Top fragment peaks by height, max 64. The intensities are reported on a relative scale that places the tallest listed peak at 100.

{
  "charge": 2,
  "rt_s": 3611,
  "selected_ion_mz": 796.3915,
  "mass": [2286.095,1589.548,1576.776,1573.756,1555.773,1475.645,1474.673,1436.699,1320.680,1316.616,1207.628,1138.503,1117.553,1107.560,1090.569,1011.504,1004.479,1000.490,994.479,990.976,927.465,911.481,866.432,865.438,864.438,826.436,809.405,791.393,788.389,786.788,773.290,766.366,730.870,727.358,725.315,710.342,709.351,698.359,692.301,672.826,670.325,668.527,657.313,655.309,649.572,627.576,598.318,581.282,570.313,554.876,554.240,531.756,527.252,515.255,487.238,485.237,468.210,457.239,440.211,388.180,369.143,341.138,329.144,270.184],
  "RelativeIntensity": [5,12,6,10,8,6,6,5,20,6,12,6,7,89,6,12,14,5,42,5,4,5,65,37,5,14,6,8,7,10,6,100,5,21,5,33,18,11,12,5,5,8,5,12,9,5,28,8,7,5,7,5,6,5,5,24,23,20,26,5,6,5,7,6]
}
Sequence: GVDNVLEVGGAGTFEK
Reliability: probable, 90%
Also possible: none found
Mods: none | Molecular formula: C69H110N18O25 | Mass error: -12.9 ppm | Matched intensity: 64% | Bonds covered: 7 of 15 | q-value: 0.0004 | Precursor neutral mass: 1590.768 Da | Order not fixed by the main ion series: G1-D3, N4-V5, G10-A11, G12-K16
Peak assignments: 329.144 = internal VDN; 369.143 = b4-NH3; 457.239 = a5; 468.210 = b5-NH3; 485.237 = b5; 581.282 = y5; 598.318 = b6; 709.351 = y7; 710.342 = b7-NH3; 727.358 = b7; 766.366 = y8; 809.405 = b8-NH3; 826.436 = b8; 865.438 = y9; 866.432 = b9-NH3; 994.479 = y10; 1011.504 = b11; 1107.560 = y11; 1320.680 = y13

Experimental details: The protease used was trypsin. Data were collected on timsTOF Pro.